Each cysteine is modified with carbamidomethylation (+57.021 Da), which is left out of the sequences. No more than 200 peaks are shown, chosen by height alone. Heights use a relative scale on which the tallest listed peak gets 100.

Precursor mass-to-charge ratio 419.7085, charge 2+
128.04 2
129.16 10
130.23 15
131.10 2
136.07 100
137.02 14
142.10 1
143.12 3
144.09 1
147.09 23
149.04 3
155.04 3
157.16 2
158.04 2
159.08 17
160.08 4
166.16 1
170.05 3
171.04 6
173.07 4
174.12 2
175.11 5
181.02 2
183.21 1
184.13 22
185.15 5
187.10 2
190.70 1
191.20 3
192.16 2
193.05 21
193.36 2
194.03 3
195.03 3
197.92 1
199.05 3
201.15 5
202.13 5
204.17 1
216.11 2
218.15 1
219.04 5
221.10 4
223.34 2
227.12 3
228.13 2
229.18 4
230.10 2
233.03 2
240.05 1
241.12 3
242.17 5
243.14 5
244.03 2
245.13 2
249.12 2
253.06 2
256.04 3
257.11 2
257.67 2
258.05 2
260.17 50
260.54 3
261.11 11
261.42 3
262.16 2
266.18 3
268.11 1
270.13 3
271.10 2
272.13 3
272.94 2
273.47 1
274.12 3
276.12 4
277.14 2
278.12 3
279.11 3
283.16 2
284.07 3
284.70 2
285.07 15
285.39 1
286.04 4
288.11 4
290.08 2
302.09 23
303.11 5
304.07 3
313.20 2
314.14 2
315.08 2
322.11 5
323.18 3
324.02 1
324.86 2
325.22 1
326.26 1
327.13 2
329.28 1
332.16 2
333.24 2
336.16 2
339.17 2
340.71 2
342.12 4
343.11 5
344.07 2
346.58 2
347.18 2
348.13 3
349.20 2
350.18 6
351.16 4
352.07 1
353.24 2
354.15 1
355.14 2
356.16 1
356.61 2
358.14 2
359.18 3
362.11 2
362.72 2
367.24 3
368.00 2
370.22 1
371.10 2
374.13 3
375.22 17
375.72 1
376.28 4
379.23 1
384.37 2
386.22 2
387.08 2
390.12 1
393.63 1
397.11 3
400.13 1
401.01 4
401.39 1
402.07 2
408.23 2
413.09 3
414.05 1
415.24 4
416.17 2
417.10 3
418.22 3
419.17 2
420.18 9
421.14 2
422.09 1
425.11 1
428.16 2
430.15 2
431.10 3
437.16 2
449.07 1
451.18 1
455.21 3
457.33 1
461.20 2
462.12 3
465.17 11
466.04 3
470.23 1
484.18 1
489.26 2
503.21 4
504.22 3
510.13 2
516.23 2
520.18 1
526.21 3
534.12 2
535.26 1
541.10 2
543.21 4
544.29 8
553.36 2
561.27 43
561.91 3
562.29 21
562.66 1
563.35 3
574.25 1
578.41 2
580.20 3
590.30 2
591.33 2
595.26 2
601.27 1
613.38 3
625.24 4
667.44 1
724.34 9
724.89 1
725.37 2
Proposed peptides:
* GGYWDLK, 98%
Elemental formula: C40H55N9O11
Precursor error: +0.4 ppm
Bond coverage: 5 of 6
Protein match: DNA topoisomerase 1 (topA, Q11AC4)
Residues: 200-206
Species: Trichodesmium erythraeum
Observed mass: 837.402 Da
Order not fixed by the main ion series: none
Peak labels:
ion	m/z
y(1)-H2O	129.16
Imm-Y	136.07
y(1)	147.09
Imm-W	159.08
y(2)	260.17
b(3)	278.12
y(3)	375.22
y(4)	561.27
y(5)	724.34

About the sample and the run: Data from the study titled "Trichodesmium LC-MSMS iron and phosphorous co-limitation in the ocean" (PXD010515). This sample is of Trichodesmium erythraeum IMS101 origin. Protein digestion was performed with trypsin. These spectra were measured on Orbitrap Fusion. MS2 resolution: low (0.5 m/z tolerance).